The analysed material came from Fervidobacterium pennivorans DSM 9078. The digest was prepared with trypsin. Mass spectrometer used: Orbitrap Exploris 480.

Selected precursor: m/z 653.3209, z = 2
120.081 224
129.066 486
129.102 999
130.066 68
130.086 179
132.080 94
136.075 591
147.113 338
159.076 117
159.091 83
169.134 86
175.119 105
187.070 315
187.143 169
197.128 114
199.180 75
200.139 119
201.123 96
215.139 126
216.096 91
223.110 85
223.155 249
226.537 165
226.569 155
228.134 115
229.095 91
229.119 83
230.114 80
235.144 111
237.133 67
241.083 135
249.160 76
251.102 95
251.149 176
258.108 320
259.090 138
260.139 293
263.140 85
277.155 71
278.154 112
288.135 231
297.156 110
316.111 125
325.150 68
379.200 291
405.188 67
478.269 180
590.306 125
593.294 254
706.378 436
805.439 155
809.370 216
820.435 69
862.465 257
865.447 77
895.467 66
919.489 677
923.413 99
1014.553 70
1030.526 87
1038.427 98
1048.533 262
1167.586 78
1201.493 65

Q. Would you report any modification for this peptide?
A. Nope.

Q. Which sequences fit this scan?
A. AGEEGGVLDVTMK
Estimated probability: 0.99
Close rivals: none

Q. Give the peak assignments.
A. b2 = 129.066; y1-H2O = 129.102; y1-NH3 = 130.086; y1 = 147.113; a3 = 230.114; b3 = 258.108; y2 = 278.154; internal GEE = 316.111; y3 = 379.200; y4 = 478.269; y5 = 593.294; y6 = 706.378; y7 = 805.439; y8 = 862.465; y9 = 919.489; y10-H2O = 1030.526; y10 = 1048.533

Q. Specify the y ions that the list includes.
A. y1, y2, y3, y4, y5, y6, y7, y8, y9 and y10.

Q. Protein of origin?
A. Type II secretory pathway, component PulF (Ferpe_1670, H9UDY5), residues 149 to 161.